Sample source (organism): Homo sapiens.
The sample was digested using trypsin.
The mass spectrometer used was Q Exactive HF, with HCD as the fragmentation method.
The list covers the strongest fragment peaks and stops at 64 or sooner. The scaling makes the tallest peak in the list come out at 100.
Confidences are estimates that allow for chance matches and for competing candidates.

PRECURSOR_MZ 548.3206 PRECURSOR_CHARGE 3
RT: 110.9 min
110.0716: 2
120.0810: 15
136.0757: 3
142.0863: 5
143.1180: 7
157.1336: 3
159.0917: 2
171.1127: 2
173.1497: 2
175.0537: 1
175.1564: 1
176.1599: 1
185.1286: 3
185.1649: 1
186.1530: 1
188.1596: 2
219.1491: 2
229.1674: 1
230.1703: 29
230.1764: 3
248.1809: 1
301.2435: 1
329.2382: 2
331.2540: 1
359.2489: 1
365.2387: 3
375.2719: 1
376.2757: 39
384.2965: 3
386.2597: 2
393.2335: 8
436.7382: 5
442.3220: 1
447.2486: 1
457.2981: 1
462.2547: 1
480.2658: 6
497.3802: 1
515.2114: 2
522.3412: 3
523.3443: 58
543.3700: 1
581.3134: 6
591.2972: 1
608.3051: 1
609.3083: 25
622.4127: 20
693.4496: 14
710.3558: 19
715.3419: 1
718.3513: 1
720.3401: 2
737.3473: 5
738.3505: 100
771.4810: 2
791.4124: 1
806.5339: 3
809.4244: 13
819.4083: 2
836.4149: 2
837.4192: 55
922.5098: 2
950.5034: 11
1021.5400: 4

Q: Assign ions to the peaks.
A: imm F = 120.0810, imm Y = 136.0757, internal AV-CO = 143.1180, internal LA-CO = 157.1336, internal AV = 171.1127, internal LA = 185.1286, cleaved tag = 230.1703, y1-NH3 = 359.2489, a1 = 365.2387, y1 = 376.2757, b1 = 393.2335, b2-H2O = 462.2547, b2 = 480.2658, y2 = 523.3443, a3 = 581.3134, b3-H2O = 591.2972, b3 = 609.3083, y3 = 622.4127, y4 = 693.4496, a4 = 710.3558, b4-H2O = 720.3401, b4 = 738.3505, y5 = 806.5339, a5 = 809.4244, b5-H2O = 819.4083, b5 = 837.4192, a6 = 922.5098, b6 = 950.5034, b7 = 1021.5400

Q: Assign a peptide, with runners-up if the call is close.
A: [TMT6plex]-YSEEVLAVFK[TMT6plex] - 99%

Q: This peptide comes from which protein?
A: THO complex subunit 1 (THOC1, Q96FV9), residues 263 to 272.